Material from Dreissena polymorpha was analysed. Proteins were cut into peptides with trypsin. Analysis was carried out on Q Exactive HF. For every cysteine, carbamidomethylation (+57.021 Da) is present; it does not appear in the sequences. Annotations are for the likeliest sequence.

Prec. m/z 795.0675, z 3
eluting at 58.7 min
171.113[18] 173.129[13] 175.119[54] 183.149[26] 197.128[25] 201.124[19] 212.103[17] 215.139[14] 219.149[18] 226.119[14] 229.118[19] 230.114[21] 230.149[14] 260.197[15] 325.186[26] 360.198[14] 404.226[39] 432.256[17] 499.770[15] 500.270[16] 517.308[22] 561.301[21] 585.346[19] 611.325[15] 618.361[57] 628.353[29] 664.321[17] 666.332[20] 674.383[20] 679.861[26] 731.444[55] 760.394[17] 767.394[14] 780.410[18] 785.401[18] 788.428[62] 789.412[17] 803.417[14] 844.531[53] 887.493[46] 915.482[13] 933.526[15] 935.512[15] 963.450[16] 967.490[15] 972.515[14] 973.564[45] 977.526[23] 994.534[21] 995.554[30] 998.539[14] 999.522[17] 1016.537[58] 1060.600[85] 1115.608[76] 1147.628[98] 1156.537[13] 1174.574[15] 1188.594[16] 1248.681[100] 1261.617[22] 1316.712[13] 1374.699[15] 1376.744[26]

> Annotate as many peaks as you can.
* 175.119 = y1+ +R
* 432.256 = y4+ +TGV
* 561.301 = y5+ +E
* 674.383 = y6+ +L
* 788.428 = y7+ +N
* 887.493 = y8+ +V
* 1016.537 = y9+ +E
* 1115.608 = y10+ +V
* 760.394 = y14++
* 230.149 = b2+ +TK
* 499.770 = y9-H2O++
* 500.270 = y9-H2O++ iso1

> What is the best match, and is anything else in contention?
* TKSPSYEAGM[Oxidation]SIVEVNLETGVR, very high, 99%

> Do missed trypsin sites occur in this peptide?
The chain stayed uncut after K2, which makes 1.